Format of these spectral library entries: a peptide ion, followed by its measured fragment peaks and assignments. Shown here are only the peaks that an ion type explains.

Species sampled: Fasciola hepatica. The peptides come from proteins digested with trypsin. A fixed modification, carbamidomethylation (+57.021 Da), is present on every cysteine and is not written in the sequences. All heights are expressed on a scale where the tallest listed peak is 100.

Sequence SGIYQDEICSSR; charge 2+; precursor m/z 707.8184
136.077 ... 17 "immonium Y"
230.147 ... 6 "a3"
258.148 ... 28 "b3"
421.210 ... 19 "b4"
622.295 ... 42 "y5"
698.820 ... 11 "precursor-18^2+"
751.326 ... 48 "y6"
866.373 ... 100 "y7"
906.418 ... 17 "b8"
977.381 ... 25 "y8-17"
994.431 ... 90 "y8"
1140.465 ... 8 "y9-17"
1157.490 ... 49 "y9"
Est. probability: 99%

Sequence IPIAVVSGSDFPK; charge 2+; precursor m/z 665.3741
183.151 ... 23 "a2"
211.145 ... 26 "b2"
244.164 ... 15 "y2"
381.251 ... 51 "internal PIAV"
395.272 ... 15 "b4"
650.320 ... 28 "y6"
737.334 ... 46 "y7"
836.408 ... 56 "y8"
1006.538 ... 61 "y10"
1119.598 ... 26 "y11"
1216.654 ... 100 "y12"
Est. probability: 99%